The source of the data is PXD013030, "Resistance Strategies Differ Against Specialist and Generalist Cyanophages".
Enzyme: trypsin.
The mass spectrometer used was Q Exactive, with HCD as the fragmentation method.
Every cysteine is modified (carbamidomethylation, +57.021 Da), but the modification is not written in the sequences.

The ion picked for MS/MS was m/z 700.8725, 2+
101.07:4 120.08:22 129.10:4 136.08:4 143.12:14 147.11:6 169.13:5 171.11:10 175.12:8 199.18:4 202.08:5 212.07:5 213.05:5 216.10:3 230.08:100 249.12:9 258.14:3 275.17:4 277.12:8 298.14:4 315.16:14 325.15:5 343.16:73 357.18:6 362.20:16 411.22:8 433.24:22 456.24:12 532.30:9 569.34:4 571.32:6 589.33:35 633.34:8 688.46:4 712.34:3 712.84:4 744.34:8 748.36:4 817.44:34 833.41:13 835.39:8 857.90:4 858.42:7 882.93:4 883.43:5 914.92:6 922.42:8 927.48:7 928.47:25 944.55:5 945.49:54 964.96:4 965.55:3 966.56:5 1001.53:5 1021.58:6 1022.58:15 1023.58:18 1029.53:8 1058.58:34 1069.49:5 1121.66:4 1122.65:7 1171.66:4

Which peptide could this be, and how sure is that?
DNLLQDIGVASQK
P(correct): 99%

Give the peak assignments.
Imm-Q: 101.07
y1-H2O: 129.10
internal IG-CO: 143.12
y1: 147.11
internal IG: 171.11
a2: 202.08
b2-H2O: 212.07
b2-NH3: 213.05
internal SQ: 216.10
b2: 230.08
y2-NH3: 258.14
y2: 275.17
a3: 315.16
b3-H2O: 325.15
b3: 343.16
internal LQD: 357.18
y3: 362.20
y4: 433.24
b4: 456.24
y6: 589.33
y8: 817.44
y9-H2O: 927.48
y9-NH3: 928.47
y9: 945.49
y10: 1058.58
y11: 1171.66

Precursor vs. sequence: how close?
Calculated m/z: 700.8726; error: -0.2 ppm.